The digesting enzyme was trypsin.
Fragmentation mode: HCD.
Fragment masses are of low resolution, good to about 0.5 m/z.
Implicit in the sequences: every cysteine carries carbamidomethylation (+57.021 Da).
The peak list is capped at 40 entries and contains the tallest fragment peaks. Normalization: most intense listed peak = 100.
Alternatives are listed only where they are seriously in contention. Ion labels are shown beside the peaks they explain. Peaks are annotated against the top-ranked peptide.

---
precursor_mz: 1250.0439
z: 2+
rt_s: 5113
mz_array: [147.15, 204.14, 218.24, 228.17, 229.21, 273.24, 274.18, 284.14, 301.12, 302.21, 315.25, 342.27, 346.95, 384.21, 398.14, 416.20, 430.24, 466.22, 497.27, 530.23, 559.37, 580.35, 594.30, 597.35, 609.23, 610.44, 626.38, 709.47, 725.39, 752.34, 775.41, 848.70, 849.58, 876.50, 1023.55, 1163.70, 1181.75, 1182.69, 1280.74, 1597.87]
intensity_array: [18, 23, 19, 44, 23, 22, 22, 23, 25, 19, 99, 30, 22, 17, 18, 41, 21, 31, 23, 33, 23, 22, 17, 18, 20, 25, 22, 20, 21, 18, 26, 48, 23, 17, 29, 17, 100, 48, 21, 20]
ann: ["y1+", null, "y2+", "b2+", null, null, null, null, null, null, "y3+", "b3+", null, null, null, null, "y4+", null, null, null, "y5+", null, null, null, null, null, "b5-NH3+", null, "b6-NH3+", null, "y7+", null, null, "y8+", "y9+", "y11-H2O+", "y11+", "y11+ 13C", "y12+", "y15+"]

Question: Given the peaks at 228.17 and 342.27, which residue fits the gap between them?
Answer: Spacing 114.10 -> asparagine (N), residue mass 114.04.

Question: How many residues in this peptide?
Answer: 22 residues in total.

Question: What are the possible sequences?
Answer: LNNWDVCADMVGTFTDTEDPAK
Certainty: almost certain, 99%

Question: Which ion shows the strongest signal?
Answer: It is y11+ at m/z 1181.75: the last 11 residues (GTFTDTEDPAK), charge 1+.